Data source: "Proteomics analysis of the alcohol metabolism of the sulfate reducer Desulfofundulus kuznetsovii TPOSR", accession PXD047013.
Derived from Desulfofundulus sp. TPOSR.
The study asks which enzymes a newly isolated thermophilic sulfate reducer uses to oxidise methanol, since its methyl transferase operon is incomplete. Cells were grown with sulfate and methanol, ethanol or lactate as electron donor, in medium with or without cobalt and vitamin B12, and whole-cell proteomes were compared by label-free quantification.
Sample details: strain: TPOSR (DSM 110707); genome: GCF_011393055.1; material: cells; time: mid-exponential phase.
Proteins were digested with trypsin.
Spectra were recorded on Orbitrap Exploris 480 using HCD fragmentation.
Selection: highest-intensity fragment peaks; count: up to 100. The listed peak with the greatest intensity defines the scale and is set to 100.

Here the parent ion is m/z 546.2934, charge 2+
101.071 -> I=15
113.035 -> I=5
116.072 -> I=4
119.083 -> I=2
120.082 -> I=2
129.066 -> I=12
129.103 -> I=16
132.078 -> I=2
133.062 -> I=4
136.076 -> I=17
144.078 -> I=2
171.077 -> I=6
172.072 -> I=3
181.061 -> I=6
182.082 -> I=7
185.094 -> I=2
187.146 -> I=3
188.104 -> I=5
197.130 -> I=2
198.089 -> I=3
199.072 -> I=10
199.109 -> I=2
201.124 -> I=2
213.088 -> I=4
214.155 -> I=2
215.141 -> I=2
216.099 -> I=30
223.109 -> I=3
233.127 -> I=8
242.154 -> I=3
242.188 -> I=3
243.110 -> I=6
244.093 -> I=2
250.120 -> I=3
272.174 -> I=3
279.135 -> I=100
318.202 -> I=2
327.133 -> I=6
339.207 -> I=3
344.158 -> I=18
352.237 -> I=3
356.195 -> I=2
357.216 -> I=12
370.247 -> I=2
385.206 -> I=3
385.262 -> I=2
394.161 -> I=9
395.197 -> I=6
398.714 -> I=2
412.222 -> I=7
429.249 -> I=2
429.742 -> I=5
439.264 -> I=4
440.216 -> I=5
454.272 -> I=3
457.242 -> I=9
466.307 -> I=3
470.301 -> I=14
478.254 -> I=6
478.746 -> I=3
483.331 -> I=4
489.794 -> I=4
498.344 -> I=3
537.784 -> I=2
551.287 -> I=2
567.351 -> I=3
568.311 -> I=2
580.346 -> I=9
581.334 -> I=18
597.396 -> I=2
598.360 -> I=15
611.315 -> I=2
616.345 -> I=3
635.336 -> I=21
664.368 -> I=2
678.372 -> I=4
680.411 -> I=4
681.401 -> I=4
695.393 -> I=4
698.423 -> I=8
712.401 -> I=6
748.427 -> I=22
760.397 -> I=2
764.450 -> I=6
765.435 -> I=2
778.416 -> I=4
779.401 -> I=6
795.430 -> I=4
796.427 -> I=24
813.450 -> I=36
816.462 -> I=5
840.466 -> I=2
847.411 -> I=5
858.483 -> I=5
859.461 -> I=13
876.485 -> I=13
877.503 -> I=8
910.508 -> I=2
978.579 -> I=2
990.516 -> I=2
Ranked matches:
* TNQLKLDPY | 99%
Elemental formula: C49H78N12O16; Mass error: +5.8 ppm; Bonds covered: 6 of 8; From protein: Fe-S oxidoreductase (SAMN02745219_00879, A0A1M6DAP5); Specificity: one end was not made by the enzyme
Peak assignments:
101.071: imm Q
136.076: imm Y
182.082: y1
185.094: int DP-CO
188.104: a2
198.089: b2-H2O
199.072: b2-NH3
213.088: int DP
216.099: b2
242.188: int LK
243.110: int NQ
279.135: y2
327.133: b3-NH3
344.158: b3
356.195: int NQL
357.216: int KLD
370.247: int QLK
394.161: y3
398.714: b7-NH3^2
429.249: a4
429.742: y7-H2O^2
440.216: b4-NH3
457.242: b4
470.301: int LKLD
483.331: int QLKL
537.784: p-NH3^2
568.311: b5-NH3
635.336: y5
680.411: b6-H2O
681.401: b6-NH3
698.423: b6
748.427: y6
796.427: b7-NH3
813.450: b7
858.483: y7-H2O
859.461: y7-NH3
876.485: y7
910.508: b8